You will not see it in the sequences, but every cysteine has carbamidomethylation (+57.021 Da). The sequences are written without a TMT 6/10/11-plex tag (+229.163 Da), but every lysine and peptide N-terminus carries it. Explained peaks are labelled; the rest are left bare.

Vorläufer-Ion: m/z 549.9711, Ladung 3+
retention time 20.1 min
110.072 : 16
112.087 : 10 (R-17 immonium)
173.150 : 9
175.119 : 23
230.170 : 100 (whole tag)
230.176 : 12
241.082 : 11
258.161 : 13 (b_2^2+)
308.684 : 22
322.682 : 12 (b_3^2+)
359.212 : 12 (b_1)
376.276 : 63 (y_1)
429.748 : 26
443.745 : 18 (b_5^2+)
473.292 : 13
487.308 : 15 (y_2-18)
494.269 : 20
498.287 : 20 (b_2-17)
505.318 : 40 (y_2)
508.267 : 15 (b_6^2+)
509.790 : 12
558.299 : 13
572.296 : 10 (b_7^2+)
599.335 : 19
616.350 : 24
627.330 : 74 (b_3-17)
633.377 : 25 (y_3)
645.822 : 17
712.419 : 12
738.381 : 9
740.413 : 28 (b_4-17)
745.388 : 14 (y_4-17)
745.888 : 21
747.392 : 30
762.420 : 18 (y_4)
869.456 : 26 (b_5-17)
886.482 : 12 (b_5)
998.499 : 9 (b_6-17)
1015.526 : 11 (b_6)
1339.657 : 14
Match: ERELEEQEK (prob. 99%)
Formula: C64[13C]8H120N16[15N]2O25 | Matched intensity: 63% | Bonds covered: 7 of 8 | From protein: Ubiquitin carboxyl-terminal hydrolase 47 (USP47, Q96K76) | Protein positions: 589-597 | Observed mass: 1646.891 Da | Residues the ladder does not order: L4-E5

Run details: The sample derives from Homo sapiens. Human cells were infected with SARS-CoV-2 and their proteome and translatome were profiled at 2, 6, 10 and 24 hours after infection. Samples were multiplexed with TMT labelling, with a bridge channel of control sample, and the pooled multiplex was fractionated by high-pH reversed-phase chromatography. Recorded for this sample: run type: fraction series; material: cells; fraction: 1. The proteins had been digested by trypsin. How were the spectra acquired? On Q Exactive HF, using HCD.